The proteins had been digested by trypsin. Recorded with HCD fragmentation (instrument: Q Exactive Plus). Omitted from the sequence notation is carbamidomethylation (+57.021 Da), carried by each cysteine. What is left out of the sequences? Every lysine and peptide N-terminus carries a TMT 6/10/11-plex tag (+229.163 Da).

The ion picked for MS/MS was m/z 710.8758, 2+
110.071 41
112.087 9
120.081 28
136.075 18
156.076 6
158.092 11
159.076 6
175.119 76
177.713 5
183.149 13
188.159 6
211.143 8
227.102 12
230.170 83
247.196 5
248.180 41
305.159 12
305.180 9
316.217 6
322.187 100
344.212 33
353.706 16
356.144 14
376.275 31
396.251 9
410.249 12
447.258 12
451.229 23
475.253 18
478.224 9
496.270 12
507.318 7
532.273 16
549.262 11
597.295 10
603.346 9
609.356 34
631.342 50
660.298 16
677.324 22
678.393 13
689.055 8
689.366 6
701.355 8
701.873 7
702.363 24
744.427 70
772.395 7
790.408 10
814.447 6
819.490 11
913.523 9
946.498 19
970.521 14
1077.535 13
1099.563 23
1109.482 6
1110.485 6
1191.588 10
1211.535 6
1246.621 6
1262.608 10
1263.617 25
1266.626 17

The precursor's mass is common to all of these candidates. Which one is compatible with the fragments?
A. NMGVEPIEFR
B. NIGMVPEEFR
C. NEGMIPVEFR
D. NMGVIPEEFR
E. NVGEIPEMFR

Select D (NMGVIPEEFR). Matched fragment ions of the b and y series: 13 for A, 10 for B, 8 for C, 15 for D and 6 for E.

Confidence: 0.99
Peak assignments: 112.087 = imm. R-NH3; 120.081 = imm. F; 158.092 = y1-NH3; 175.119 = y1; 183.149 = int IP-CO; 211.143 = int IP; 227.102 = int PE; 230.170 = tag ion; 305.159 = y2-NH3; 316.217 = a1; 322.187 = y2; 344.212 = b1; 356.144 = int PEE; 447.258 = a2; 451.229 = y3; 475.253 = b2; 532.273 = b3; 603.346 = a4; 631.342 = b4; 660.298 = y5-NH3; 677.324 = y5; 701.873 = prec-H2O^2; 702.363 = prec-NH3^2; 744.427 = b5; 772.395 = y6-H2O; 790.408 = y6; 946.498 = y8; 970.521 = b7; 1077.535 = y9; 1099.563 = b8; 1246.621 = b9